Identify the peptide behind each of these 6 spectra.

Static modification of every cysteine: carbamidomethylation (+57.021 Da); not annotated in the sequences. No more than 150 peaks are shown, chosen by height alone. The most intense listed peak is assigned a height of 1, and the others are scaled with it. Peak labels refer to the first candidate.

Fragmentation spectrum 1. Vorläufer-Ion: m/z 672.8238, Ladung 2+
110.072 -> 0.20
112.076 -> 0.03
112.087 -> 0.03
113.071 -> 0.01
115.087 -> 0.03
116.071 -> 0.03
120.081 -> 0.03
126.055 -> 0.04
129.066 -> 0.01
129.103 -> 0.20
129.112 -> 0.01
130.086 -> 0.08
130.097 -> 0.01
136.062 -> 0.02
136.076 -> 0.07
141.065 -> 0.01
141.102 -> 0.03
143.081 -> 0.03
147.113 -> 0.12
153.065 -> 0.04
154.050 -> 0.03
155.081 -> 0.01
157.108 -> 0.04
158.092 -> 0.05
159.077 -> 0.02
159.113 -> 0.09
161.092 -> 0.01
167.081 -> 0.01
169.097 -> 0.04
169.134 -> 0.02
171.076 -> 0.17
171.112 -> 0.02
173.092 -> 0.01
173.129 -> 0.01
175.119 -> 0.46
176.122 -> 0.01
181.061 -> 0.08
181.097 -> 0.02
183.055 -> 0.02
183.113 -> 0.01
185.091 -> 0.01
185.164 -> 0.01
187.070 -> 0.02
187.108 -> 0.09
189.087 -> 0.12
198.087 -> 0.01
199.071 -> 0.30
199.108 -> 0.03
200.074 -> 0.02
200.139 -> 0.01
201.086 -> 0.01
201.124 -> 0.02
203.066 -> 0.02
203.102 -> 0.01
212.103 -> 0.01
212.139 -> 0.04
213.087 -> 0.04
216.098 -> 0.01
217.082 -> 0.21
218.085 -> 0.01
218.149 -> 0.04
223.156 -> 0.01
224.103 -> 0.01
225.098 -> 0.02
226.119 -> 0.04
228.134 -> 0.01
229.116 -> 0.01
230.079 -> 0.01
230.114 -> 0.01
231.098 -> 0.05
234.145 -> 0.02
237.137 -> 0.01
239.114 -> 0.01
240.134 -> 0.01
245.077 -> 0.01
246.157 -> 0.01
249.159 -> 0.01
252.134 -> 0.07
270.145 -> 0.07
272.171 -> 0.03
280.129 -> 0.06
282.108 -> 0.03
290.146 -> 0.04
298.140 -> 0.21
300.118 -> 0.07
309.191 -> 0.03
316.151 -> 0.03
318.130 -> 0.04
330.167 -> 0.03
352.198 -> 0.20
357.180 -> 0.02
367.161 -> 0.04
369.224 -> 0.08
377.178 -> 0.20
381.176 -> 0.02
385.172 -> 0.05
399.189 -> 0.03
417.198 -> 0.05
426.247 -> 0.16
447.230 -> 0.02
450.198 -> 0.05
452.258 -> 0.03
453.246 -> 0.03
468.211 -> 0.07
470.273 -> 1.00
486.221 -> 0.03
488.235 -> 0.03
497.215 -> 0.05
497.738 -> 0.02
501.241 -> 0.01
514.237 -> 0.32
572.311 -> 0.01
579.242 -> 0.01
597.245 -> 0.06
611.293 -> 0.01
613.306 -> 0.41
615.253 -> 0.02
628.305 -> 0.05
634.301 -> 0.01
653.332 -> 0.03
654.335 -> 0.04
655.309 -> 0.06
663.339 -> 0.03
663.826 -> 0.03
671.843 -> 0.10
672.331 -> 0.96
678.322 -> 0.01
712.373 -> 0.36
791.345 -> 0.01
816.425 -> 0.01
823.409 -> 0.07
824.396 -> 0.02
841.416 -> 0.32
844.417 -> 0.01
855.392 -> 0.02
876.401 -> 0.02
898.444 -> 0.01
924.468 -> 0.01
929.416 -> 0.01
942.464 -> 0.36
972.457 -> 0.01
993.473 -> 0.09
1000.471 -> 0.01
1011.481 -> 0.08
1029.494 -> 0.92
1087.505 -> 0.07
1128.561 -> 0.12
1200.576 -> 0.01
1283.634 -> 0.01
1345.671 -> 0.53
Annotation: y1 +R at 175.119, y2 +D at 290.146, y3 +S at 377.178, y4 +H at 514.237, y5 +V at 613.306, y6 +V at 712.373, y7 +E at 841.416, y8 +T at 942.464, y9 +S at 1029.494, y10 +V at 1128.561, b2 +ES at 217.082, b3 +V at 316.151, y1-H2O at 157.108, y1-NH3 at 158.092, y4-NH3 at 497.215, y7-H2O at 823.409, y7-NH3 at 824.396, y9-H2O at 1011.481, b2-H2O at 199.071, b3-H2O at 298.140, b4-H2O at 385.172, b5-H2O at 486.221, a2 at 189.087, SV-CO internal at 159.113, SV-H2O internal at 169.097, SV internal at 187.108, EV-CO internal at 201.124, SD internal at 203.066, TE-CO internal at 203.102, TE-H2O internal at 213.087, HS internal at 225.098, EV internal at 229.116, TE internal at 231.098, VH internal at 237.137, STE-H2O internal at 300.118, STE internal at 318.130, TEV internal at 330.167, VSTE internal at 417.198, H immonium at 110.072, R-NH3 immonium at 112.087, R immonium at 129.112, y1+i at 176.122, b2-H2O+i at 200.074, b2+i at 218.085
Shortlist:
* ESVSTEVVHSDR, probability 99%
Bond coverage: 10 of 11

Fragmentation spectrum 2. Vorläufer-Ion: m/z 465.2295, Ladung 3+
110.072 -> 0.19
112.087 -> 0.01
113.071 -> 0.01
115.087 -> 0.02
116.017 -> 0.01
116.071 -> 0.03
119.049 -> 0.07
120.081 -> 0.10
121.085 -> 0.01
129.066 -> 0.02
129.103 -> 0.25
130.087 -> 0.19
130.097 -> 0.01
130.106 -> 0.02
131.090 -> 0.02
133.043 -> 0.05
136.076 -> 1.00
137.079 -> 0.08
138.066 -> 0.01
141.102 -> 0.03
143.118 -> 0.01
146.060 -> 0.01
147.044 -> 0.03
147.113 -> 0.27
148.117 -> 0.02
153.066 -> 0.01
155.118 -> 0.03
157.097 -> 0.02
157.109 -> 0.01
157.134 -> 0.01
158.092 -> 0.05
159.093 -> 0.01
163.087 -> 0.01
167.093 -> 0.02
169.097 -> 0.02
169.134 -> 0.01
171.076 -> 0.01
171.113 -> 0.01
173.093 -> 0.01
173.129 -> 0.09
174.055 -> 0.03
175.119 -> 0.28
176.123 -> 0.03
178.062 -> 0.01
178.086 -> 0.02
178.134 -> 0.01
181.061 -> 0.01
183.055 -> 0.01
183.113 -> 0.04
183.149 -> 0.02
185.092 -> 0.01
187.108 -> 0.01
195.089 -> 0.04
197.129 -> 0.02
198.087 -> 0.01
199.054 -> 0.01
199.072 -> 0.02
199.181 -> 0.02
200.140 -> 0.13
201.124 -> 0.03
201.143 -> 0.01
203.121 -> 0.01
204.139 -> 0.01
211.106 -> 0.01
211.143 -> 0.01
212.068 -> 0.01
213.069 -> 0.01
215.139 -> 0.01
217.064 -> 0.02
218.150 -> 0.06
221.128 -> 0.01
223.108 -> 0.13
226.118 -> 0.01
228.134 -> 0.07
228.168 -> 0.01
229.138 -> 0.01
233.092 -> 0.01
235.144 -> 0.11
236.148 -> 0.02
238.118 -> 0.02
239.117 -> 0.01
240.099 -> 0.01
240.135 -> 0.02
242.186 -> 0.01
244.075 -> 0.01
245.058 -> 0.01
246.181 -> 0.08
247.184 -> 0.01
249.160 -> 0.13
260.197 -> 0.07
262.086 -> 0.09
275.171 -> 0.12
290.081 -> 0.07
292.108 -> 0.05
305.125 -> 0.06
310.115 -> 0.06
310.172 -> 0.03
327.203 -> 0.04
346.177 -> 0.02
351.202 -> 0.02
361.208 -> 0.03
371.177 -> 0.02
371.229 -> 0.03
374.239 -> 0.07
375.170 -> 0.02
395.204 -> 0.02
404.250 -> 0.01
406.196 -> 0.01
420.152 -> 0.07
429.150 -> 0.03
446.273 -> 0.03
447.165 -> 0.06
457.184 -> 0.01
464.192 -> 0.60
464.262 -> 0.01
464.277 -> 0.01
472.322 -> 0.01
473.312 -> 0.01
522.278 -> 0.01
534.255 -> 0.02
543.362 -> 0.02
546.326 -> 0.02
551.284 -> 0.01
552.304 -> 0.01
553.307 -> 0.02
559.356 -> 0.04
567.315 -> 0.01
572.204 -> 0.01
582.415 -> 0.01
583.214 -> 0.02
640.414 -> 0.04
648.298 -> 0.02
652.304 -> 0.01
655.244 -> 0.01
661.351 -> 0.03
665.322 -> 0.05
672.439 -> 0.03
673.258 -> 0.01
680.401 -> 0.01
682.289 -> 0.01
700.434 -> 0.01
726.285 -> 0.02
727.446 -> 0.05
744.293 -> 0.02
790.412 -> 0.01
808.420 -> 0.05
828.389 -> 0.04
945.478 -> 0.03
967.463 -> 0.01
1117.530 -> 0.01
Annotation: y1 +K at 147.113, y2 +A at 218.150, y3 +G at 275.171, y4 +V at 374.239, y6 +TA at 546.326, y7 +D at 661.351, y8 +F at 808.420, y9 +H at 945.478, y11 +DG at 1117.530, y1-H2O at 129.103, y1-NH3 at 130.087, y2-H2O at 200.140, y2-NH3 at 201.124, y8-H2O at 790.412, a2 at 249.160, GA internal at 129.066, AV-CO internal at 143.118, VG internal at 157.097, GH-CO internal at 167.093, AV internal at 171.113, TA internal at 173.093, GH internal at 195.089, AVG internal at 228.134, DGH internal at 310.115, DGHF internal at 457.184, H immonium at 110.072, F immonium at 120.081, Y immonium at 136.076, F immonium+i at 121.085, y1-H2O+i at 130.106, y1-NH3+i at 131.090, Y immonium+i at 137.079, y1+i at 148.117, y2-H2O+i at 201.143, AVG internal+i at 229.138
Shortlist:
* YIDGHFDTAVGAK, probability 99%
Bond coverage: 9 of 12

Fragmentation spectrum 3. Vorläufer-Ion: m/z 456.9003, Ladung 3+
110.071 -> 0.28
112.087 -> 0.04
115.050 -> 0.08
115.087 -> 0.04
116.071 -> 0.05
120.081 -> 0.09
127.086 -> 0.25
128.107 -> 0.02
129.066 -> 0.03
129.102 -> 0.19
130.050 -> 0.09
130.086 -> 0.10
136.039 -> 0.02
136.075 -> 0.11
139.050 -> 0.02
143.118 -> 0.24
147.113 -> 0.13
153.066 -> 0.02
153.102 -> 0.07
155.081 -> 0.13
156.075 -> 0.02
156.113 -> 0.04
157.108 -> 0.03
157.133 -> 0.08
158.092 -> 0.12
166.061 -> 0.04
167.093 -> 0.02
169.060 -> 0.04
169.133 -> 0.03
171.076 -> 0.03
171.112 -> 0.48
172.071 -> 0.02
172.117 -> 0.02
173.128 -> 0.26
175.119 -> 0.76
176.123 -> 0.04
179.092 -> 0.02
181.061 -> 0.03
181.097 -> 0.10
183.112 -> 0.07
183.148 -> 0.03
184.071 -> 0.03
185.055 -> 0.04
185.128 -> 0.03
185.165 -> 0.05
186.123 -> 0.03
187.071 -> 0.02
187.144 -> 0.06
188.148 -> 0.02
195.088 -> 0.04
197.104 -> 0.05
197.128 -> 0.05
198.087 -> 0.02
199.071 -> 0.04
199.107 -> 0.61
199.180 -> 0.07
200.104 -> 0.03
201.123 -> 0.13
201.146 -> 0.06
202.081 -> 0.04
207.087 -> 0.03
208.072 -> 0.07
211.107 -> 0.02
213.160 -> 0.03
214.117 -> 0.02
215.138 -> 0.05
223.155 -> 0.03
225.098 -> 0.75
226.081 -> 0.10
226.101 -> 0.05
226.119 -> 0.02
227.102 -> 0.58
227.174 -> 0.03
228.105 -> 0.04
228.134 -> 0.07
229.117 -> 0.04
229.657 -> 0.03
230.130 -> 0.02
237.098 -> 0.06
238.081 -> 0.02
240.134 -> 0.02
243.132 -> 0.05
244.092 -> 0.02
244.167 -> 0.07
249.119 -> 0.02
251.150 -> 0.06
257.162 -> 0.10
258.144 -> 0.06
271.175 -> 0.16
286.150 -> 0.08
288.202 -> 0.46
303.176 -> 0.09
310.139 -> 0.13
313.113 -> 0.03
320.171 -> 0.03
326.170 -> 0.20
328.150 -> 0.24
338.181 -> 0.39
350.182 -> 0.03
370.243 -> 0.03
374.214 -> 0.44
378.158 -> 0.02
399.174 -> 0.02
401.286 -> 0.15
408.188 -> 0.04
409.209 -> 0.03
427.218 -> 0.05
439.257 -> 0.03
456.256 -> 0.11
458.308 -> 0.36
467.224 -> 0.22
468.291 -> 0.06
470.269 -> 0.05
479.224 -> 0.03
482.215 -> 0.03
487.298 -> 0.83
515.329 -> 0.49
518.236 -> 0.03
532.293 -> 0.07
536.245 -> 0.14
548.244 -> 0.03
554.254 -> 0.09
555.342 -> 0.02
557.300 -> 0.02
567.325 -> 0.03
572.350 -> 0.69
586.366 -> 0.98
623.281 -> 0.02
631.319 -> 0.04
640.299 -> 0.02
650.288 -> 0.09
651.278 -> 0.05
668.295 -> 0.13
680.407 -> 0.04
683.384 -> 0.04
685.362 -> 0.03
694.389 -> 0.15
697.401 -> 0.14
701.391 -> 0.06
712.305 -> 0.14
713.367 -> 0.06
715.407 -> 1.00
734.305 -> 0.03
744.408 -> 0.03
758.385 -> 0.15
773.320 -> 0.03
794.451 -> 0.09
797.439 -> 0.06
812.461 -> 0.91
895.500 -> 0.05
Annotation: y1 +R at 175.119, y2 +L at 288.202, y3 +L at 401.286, y3(2+) at 201.146, y4(2+) +G at 229.657, y5 +G at 515.329, y6 +G at 572.350, y7 +E at 701.391, b2 +SH at 225.098, b3 +I at 338.181, b4 +E at 467.224, b5 +S at 554.254, b6 +N at 668.295, b7(2+) +E at 399.174, y1-H2O at 157.108, y1-NH3 at 158.092, y2-NH3 at 271.175, y7-H2O at 683.384, b2-H2O at 207.087, b3-H2O at 320.171, b5-H2O at 536.245, b6-H2O at 650.288, a2 at 197.104, a6 at 640.299, GGG internal at 172.071, EGG-H2O internal at 226.081, GGL internal at 228.134, EGG internal at 244.092, H immonium at 110.071, R-NH3 immonium at 112.087, y1+i at 176.123, b2+i at 226.101
Shortlist:
* SHIESNEGGGLLR, probability 99%
Bond coverage: 11 of 12

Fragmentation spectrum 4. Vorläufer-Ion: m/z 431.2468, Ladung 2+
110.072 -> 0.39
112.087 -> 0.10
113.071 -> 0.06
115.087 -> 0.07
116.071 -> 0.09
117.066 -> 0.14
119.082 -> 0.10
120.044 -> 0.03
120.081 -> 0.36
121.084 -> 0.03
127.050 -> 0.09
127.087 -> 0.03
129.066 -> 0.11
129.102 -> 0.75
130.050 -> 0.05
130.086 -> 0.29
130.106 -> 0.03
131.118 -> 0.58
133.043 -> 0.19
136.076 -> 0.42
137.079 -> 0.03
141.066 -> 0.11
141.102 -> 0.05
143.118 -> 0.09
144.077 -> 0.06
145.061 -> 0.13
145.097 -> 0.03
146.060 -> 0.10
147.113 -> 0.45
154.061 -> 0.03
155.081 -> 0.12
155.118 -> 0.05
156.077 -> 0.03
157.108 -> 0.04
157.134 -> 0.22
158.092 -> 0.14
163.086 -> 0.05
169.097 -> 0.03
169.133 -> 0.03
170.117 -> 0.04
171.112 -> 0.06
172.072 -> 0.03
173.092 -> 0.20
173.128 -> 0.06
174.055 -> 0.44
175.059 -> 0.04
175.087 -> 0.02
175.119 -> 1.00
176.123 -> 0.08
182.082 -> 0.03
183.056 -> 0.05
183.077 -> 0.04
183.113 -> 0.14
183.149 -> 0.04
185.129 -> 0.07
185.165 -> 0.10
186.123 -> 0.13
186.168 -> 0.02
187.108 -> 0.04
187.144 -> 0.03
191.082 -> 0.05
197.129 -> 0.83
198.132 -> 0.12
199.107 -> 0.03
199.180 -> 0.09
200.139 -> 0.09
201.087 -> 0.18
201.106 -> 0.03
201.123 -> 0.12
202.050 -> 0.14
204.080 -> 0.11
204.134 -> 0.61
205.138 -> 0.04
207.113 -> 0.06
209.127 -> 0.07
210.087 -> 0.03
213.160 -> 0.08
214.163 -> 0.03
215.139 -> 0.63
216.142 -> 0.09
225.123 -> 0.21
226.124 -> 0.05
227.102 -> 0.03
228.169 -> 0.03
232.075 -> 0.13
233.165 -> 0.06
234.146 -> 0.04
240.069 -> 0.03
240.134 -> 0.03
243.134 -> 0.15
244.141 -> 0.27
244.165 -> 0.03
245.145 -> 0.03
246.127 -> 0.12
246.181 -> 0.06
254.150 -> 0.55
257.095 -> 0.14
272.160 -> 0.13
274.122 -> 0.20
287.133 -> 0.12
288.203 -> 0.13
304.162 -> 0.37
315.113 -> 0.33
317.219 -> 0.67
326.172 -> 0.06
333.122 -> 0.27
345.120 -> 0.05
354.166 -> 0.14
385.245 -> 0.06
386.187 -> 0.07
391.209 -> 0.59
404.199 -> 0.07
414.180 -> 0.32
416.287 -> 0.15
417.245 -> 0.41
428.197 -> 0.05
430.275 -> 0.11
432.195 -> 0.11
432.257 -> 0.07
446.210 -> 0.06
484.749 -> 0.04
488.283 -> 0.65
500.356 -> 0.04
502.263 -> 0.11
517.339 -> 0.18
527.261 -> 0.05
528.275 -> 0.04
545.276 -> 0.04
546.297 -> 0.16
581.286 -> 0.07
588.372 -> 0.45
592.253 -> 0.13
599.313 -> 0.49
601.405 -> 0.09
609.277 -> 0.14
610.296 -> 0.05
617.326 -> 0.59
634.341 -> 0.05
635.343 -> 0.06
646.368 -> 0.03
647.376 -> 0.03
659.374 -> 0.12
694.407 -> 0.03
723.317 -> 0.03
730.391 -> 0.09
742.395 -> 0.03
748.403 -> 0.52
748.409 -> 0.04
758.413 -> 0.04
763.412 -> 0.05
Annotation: y1 +K at 147.113, y2 +G at 204.134, y3 +L at 317.219, y4 +V at 416.287, y5 +T at 517.339, y6 +A at 588.372, y7 +C at 748.403, b2 +IC at 274.122, b4 +AT at 446.210, b5 +V at 545.276, y1-H2O at 129.102, y1-NH3 at 130.086, y2-H2O at 186.123, y2-NH3 at 187.108, y7-H2O at 730.391, b4-H2O at 428.197, b5-H2O at 527.261, a2 at 246.127, C(cam) immonium at 133.043, y1-H2O+i at 130.106, y2+i at 205.138
Shortlist:
* ICATVLGK, probability 99%
Bond coverage: 7 of 7

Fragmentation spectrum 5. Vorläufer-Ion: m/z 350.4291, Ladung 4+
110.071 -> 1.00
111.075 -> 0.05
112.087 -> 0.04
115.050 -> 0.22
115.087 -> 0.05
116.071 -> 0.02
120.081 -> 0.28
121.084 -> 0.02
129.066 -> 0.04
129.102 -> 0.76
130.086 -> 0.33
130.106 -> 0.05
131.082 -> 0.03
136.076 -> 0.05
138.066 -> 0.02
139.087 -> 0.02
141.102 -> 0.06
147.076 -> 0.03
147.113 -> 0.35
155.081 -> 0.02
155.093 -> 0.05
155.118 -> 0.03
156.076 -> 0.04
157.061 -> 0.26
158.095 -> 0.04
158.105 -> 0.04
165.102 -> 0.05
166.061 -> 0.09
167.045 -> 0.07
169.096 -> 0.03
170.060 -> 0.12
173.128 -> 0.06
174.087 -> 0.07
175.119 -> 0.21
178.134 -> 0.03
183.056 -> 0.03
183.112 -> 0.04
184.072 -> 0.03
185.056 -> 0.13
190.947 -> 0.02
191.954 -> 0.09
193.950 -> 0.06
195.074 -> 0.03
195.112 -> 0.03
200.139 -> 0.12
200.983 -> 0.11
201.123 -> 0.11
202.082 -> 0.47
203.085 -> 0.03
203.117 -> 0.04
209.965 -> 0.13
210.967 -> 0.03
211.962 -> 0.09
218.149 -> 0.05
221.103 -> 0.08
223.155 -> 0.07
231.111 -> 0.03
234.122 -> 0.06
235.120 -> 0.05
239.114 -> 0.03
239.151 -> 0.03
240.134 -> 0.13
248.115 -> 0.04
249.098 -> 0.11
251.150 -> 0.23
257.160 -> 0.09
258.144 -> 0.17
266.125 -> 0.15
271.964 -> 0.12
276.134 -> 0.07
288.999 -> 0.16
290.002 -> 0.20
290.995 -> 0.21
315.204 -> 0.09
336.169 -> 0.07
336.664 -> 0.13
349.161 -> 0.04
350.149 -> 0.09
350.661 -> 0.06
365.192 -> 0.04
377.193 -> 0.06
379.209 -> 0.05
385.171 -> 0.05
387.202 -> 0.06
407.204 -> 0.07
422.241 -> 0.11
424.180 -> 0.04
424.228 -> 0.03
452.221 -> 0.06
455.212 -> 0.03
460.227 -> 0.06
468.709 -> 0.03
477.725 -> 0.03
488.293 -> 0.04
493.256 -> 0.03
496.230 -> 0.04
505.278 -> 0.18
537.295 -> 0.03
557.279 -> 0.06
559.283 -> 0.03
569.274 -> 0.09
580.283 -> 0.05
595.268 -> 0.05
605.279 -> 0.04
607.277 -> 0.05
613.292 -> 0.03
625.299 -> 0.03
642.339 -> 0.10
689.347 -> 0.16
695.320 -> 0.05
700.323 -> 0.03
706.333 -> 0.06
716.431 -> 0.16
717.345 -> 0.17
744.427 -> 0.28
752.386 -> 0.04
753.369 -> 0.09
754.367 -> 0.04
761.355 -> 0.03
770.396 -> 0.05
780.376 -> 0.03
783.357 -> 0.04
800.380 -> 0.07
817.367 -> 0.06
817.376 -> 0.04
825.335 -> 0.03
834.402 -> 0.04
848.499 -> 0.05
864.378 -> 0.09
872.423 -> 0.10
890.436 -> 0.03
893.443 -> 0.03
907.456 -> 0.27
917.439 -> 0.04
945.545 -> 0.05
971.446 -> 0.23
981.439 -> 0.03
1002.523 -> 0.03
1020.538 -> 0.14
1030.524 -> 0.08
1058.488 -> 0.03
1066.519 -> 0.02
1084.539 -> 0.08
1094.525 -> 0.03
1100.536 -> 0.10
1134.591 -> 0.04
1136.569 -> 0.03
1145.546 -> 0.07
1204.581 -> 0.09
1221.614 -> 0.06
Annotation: y1 +K at 147.113, y3 +FQ at 422.241, y4 +M(+15.99) at 569.274, y5 +H at 706.333, y7 +HQ at 971.446, y8 +L at 1084.539, b2 +LS at 201.123, y1-H2O at 129.102, y1-NH3 at 130.086, y2-H2O at 257.160, y2-NH3 at 258.144, y4-CH4SO at 505.278, y5-CH4SO at 642.339, y6-CH4SO at 770.396, y6-NH3 at 817.367, y7-CH4SO at 907.456, y8-CH4SO at 1020.538, y10-CH4SO at 1221.614, b2-H2O at 183.112, b7-NH3(2+) at 407.204, a2 at 173.128, NLH internal at 365.192, LHQ internal at 379.209, SNLH internal at 452.221, H immonium at 110.071, F immonium at 120.081, H immonium+i at 111.075, F immonium+i at 121.084, y1-H2O+i at 130.106
Shortlist:
* LSNLHQHM(+15.99)FQK, probability 99%
Bond coverage: 7 of 10

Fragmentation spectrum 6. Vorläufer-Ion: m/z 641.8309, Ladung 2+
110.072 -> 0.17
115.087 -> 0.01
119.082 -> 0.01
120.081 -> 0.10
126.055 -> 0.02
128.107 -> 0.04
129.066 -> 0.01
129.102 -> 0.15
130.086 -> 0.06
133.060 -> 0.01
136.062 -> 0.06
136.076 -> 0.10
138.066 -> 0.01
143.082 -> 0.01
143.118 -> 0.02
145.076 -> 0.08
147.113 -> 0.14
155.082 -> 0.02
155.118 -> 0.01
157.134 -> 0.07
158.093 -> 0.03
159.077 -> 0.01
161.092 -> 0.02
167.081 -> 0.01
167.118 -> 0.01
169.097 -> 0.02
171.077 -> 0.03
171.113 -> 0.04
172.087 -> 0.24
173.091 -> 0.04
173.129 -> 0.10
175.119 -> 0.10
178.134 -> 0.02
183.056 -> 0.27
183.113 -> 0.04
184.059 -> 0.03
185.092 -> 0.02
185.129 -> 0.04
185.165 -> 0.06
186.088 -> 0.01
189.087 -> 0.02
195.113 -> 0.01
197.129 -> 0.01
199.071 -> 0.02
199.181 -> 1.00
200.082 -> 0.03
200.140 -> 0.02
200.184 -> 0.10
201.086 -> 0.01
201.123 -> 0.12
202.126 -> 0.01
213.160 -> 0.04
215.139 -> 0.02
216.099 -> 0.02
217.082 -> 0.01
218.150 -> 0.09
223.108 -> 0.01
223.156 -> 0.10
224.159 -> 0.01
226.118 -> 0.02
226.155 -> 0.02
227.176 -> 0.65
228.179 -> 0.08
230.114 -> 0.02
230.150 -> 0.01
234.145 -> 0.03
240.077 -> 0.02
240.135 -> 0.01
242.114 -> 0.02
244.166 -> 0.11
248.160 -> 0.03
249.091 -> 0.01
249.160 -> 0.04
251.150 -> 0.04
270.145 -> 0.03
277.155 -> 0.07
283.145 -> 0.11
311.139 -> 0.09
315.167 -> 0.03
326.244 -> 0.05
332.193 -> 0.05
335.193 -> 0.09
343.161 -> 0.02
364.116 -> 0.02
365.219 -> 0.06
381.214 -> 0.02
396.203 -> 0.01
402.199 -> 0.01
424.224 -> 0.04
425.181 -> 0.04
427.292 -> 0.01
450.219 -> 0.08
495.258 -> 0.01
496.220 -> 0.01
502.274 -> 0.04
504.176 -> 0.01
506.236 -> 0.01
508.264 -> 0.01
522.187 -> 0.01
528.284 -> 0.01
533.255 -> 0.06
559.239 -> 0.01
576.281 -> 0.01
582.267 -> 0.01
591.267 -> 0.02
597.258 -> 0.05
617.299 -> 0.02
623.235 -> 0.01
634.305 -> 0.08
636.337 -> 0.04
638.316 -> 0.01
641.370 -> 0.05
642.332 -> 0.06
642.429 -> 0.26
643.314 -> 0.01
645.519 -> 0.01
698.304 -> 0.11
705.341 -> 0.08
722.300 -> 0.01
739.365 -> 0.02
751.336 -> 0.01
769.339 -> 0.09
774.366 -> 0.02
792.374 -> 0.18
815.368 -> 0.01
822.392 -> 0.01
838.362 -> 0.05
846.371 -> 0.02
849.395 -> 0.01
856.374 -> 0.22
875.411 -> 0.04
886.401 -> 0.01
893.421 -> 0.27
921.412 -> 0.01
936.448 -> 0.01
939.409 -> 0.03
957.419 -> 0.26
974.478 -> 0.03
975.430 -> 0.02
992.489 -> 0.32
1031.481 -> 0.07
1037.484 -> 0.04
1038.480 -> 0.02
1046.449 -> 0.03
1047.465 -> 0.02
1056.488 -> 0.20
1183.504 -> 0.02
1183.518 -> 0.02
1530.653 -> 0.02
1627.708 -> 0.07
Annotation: y1 +K at 147.113, y2 +T at 248.160, y3 +S at 335.193, y4 +D at 450.219, y5 +M(+15.99) at 597.258, y6 +T at 698.304, y7 +A at 769.339, y8 +S at 856.374, y9 +T at 957.419, y10 +V at 1056.488, b2 +LI at 227.176, b3 +V at 326.244, b4 +T at 427.292, y1-H2O at 129.102, y1-NH3 at 130.086, y2-H2O at 230.150, y5-CH4SO at 533.255, y6-CH4SO at 634.305, y7-CH4SO at 705.341, y7-H2O at 751.336, y8-CH4SO at 792.374, y8-H2O at 838.362, y9-CH4SO at 893.421, y9-H2O at 939.409, y10-CH4SO at 992.489, y11-H2O(2+) at 576.281, a2 at 199.181, TM(+15.99)D internal at 364.116, a2+i at 200.184, b2+i at 228.179
Shortlist:
* LIVTSATM(+15.99)DSTK, probability 99%
Bond coverage: 10 of 11

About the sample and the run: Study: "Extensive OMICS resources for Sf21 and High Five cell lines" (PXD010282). The study covers Spodoptera frugiperda and Trichoplusia ni. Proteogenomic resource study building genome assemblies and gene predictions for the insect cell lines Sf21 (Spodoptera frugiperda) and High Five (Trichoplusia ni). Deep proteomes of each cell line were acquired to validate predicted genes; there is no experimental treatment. Digested with trypsin. The peak lists were processed by MaxQuant, which moves fragments of known charge to their 1+ m/z.